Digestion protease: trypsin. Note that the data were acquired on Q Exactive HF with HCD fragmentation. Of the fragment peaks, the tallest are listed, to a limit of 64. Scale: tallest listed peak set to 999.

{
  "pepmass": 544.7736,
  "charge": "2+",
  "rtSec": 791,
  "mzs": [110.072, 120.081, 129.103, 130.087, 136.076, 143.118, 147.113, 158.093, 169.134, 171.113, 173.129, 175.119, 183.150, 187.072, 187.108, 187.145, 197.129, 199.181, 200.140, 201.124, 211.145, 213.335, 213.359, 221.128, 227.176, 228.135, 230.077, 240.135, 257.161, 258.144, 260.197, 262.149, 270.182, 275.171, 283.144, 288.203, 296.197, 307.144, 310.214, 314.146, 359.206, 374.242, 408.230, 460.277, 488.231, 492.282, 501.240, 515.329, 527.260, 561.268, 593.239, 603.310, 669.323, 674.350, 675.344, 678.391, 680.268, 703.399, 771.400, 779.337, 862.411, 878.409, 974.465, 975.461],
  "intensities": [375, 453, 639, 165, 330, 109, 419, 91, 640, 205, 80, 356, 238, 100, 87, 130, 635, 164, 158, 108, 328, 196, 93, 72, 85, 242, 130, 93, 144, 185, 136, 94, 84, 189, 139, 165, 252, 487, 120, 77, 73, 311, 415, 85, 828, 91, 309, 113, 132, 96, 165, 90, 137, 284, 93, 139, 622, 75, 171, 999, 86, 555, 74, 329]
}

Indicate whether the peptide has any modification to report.
Yes, the peptide bears carbamidomethylation on C9.

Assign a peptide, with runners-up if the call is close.
IPVVSNGDC[+57.0215]K
Assignment confidence: 99%

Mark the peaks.
- 147.113: y1
- 307.144: y2
- 593.239: y5
- 680.268: y6
- 779.337: y7
- 878.409: y8
- 975.461: y9
- 488.231: y9++
- 211.145: b2
- 310.214: b3
- 129.103: y1-H2O
- 130.087: y1-NH3
- 183.150: a2
- 296.197: PVV internal

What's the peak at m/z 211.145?
For m/z 211.145, the assignment is b2: the first 2 residues (IP), charge 1+.